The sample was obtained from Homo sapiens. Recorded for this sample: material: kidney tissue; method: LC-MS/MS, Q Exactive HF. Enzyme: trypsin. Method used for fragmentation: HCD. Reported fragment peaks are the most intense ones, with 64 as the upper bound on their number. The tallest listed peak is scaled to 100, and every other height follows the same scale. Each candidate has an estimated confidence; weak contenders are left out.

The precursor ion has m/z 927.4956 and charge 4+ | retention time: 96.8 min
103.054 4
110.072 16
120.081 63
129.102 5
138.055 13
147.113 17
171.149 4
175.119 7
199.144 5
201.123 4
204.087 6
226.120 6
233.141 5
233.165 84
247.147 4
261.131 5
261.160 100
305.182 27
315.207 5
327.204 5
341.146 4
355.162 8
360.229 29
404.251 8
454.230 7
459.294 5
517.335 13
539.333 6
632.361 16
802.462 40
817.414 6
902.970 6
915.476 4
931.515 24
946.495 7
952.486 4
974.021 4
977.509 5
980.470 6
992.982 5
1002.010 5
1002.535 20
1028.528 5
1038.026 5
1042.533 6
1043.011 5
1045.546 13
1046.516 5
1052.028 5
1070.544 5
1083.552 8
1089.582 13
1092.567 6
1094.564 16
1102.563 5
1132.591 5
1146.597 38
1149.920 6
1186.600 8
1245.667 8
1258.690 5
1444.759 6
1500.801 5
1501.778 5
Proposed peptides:
* LFVVNPQEVHELIPHPDQLGPTVGSAEGLDLVSAK at M+1, probability 85%
Monoisotopic mass: 3704.9414 Da
Explained intensity: 75%
Bond coverage: 17 of 34
Order taken from the database: L1-F2, N5-I13, P14-H15, P16-L19, G20-T22, G28-L29, S33-A34
Peak annotations:
  110.072 H immonium
  120.081 F immonium
  129.102 y1-H2O
  147.113 y1
  171.149 internal-VV-CO
  199.144 internal-VV
  201.123 y2-NH3
  226.120 internal-PQ
  233.165 a2
  261.160 b2
  305.182 y3
  341.146 internal-PDQ
  355.162 internal-PQE
  360.229 b3
  404.251 y4
  454.230 internal-PQEV
  459.294 b4
  517.335 y5
  632.361 y6
  802.462 y8
  931.515 y9
  974.021 b17-H2O^2
  977.509 y20^2
  1002.535 y10
  1038.026 b18-H2O^2
  1089.582 y11
  1094.564 y22^2
  1146.597 y12
  1245.667 y13
  1500.801 y16